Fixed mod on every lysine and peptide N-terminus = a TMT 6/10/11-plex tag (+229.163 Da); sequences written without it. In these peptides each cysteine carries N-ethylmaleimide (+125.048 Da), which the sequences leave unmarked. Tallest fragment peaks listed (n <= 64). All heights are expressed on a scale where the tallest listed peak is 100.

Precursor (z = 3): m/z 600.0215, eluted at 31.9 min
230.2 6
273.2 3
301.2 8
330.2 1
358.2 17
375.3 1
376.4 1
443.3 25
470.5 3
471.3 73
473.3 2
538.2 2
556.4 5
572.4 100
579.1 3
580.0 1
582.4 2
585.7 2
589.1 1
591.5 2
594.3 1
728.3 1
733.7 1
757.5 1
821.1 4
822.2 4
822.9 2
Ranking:
1) GCGGVITLNRPK, probability 0.90
PTMs: only the fixed ones | Chemical formula: C73[13C]8H138N20[15N]2O21S | Error: +5.0 ppm | Bonds covered: 1 of 11 | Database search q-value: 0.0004 | Source protein: 3-hydroxyisobutyryl-CoA hydrolase, mitochondrial (Hibch, Q8QZS1) | Position in protein: 43-54 | Organism: Mus musculus | Neutral mass: 1797.043 Da | Residues whose order the peaks leave open: G1-G3, G4-K12
Interpreted peaks: b3 (572.4) | y1-H2O (358.2) | y6-H2O²⁺ (470.5)

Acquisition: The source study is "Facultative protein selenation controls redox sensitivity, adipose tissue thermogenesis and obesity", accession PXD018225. Organism(s): Mus musculus. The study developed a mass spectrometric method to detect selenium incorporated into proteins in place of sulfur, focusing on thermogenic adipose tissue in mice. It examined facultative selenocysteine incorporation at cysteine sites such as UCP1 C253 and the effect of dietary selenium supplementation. Protease used: trypsin. Which instrument and fragmentation? LTQ Orbitrap Velos and CID. Fragment m/z values are accurate only to about 0.5.